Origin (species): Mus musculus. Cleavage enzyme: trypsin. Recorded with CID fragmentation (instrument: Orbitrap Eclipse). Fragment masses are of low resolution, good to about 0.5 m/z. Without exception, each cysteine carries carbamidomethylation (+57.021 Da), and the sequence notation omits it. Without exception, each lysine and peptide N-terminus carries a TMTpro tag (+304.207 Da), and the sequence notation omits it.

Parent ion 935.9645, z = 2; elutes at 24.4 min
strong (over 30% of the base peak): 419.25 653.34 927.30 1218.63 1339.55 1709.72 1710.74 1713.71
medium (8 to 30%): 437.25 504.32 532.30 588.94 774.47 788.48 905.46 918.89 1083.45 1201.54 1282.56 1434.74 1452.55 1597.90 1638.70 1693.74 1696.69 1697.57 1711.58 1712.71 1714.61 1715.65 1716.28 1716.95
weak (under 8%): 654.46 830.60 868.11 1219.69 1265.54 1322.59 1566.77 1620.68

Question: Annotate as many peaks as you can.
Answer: 437.25 (y3), 653.34 (y5), 1083.45 (y9), 1282.56 (y11), 1339.55 (y12), 1452.55 (y13), 419.25 (b1), 532.30 (b2), 788.48 (b5), 1218.63 (b9), 1434.74 (b11), 1597.90 (b12), 1696.69 (b13), 1265.54 (y11-NH3), 1322.59 (y12-NH3), 1201.54 (b9-NH3), 504.32 (a2), 927.30 (prec-H2O 2+), 654.46 (y5 13C), 1219.69 (b9 13C), 1697.57 (b13 13C)

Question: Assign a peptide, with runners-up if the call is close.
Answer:
1. NIGAQSNNDSEYVR (99%)